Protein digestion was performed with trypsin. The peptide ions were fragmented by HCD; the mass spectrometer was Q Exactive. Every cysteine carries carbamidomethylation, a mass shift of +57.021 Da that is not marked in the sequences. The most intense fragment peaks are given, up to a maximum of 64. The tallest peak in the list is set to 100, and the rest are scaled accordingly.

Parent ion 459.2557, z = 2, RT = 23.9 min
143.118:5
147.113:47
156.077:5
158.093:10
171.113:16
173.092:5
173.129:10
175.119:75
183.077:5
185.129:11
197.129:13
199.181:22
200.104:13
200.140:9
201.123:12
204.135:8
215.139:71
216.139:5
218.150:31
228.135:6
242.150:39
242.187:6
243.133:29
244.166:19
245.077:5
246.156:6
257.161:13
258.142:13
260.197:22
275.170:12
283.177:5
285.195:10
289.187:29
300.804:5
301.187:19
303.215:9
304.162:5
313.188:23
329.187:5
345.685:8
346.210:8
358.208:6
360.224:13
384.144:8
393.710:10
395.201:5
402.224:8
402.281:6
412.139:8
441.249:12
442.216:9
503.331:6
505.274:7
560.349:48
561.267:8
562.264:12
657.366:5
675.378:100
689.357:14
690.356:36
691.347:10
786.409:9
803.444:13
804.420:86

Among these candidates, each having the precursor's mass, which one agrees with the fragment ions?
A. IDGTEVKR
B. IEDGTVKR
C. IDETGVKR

B = IEDGTVKR.

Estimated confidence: firm
Fragment assignments: 158.093 y1-NH3; 173.129 internal TV-CO; 175.119 y1; 201.123 internal TV; 215.139 a2; 243.133 b2; 245.077 internal ED; 303.215 y2; 329.187 y6-H2O 2+; 393.710 y7-H2O 2+; 402.281 y3; 503.331 y4; 560.349 y5; 657.366 y6-H2O; 675.378 y6; 786.409 y7-H2O; 804.420 y7